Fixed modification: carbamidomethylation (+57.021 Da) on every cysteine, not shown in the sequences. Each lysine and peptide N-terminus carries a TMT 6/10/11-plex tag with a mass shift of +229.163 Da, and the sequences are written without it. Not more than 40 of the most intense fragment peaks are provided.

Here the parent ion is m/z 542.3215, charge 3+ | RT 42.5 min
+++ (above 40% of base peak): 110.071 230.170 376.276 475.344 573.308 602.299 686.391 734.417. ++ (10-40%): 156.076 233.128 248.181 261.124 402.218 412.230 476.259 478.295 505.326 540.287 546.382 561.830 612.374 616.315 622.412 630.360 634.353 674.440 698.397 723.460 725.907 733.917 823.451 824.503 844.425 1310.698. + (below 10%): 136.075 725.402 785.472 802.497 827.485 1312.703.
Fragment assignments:
376.276  y1 +K
475.344  y2 +V
546.382  y3 +A
674.440  y4 +Q
802.497  y5 +Q
573.308  b3 +LDD
686.391  b4 +L
823.451  b5 +H
412.230  b5²⁺
476.259  b6²⁺ +Q
540.287  b7²⁺ +Q
785.472  y5-NH3
110.071  Imm-H
230.170  cleaved tag
Proposed peptide: LDDLHQQAVK
Est. probability: 0.99
Modified residues: only the fixed ones
Precursor error: +4.7 ppm
Matched intensity: 47%
Backbone bonds with an ion: 7 of 9
From protein: Kinetochore protein NDC80 homolog (Ndc80, Q9D0F1)
Residues: 510-519
Precursor neutral mass: 1623.943 Da
Order taken from the database: L1-D3

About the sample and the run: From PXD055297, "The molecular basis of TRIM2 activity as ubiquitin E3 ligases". Organisms in this study: Homo sapiens and Mus musculus. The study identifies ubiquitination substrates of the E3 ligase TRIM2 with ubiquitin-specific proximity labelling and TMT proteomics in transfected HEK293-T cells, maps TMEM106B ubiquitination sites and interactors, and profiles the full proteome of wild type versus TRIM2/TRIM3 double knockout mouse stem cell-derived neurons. Proteins were subjected to digestion with trypsin. The fragmentation method was HCD.